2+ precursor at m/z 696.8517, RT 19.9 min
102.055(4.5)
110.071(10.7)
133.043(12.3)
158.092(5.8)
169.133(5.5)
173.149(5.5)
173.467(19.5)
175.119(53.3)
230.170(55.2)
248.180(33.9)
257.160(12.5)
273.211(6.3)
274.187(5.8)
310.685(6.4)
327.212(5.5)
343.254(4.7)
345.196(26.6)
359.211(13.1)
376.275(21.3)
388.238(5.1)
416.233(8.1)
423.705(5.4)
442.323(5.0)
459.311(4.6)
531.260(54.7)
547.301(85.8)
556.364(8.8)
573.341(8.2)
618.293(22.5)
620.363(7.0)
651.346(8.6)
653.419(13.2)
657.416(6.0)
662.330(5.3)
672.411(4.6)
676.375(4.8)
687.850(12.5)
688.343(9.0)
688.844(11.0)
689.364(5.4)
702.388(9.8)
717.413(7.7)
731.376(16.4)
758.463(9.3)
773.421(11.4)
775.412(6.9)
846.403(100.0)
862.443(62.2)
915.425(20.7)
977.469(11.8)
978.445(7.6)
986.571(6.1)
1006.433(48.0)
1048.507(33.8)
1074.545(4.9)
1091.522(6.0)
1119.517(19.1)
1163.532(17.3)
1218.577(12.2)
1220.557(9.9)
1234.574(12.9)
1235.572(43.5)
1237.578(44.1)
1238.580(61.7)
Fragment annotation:
133.043	immonium C(cam)
158.092	y1-NH3
175.119	y1
230.170	tag ion
257.160	y2-NH3
274.187	y2
345.196	b1
388.238	a2
416.233	b2
531.260	b3
547.301	y4
618.293	b4
662.330	y5
687.850	p-H2O++
688.343	p-NH3++
688.844	p-NH3++ isotope
731.376	b5
775.412	y6
846.403	b6
862.443	y7
977.469	y8
978.445	a7
1006.433	b7
1048.507	y9
1091.522	a8
1119.517	b8
1218.577	b9
Peptide matches:
1. [+229.1629]-DADSLDC[+57.0215]IVR, 0.99
Modifications: a TMT 6/10/11-plex tag on the N-terminus and carbamidomethylation on C7
Precursor mass error: -2.1 ppm
Bond coverage: 9 of 9
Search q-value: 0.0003
Source protein: WD repeat-containing protein JIP5 (CTHT_0048010, G0SAW3)
Measured neutral mass: 1391.689 Da

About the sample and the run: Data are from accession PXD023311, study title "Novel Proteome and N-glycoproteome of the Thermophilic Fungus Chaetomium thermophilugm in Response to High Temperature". The sample was sourced from Thermochaetoides thermophila. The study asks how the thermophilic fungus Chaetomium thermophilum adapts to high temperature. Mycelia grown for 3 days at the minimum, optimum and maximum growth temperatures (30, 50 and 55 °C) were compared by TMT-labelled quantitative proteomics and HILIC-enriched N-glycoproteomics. Sample conditions: strain: CGMCC 3.17990; material: mycelium; medium: CCM medium; time: 3 days growth; temperature: 30, 50 and 55 °C mixed in one TMT set; fraction: 4. The proteins underwent trypsin digestion. How were the spectra acquired? On Q Exactive Plus, using HCD.